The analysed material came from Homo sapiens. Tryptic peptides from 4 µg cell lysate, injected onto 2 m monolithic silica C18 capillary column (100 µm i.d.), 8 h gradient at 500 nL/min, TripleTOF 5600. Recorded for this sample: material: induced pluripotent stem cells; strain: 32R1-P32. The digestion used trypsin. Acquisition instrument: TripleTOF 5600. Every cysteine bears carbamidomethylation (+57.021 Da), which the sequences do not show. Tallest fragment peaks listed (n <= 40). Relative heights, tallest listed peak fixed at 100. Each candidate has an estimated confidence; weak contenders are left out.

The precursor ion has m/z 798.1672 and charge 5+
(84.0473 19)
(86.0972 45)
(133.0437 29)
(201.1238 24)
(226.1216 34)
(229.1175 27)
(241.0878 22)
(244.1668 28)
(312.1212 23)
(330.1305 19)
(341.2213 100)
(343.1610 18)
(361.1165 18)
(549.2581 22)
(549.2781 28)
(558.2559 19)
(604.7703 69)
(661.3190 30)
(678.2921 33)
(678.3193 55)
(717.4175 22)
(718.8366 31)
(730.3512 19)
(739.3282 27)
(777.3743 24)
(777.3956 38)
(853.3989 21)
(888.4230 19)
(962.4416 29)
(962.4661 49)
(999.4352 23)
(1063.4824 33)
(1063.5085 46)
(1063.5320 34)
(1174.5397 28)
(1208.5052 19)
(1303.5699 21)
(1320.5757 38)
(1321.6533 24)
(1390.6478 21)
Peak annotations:
imm. L/I 86.0972
imm. C(cam) 133.0437
a2 201.1238
b2 229.1175
int AEE-H2O 312.1212
int AEE 330.1305
int EAAA 343.1610
int CAE 361.1165
y4 549.2781
y5 678.3193
b12++ 718.8366
y6 777.3743
b15-H2O++ 853.3989
y7-NH3 888.4230
y8 962.4661
y9 1063.5085
y10-NH3 1174.5397
y11-NH3 1303.5699
Peptide: LDPQLQLHCSDEISSLCAEEAAAQEQTGQVEECLK - toss-up, 60%
Measured neutral mass: 3985.800 Da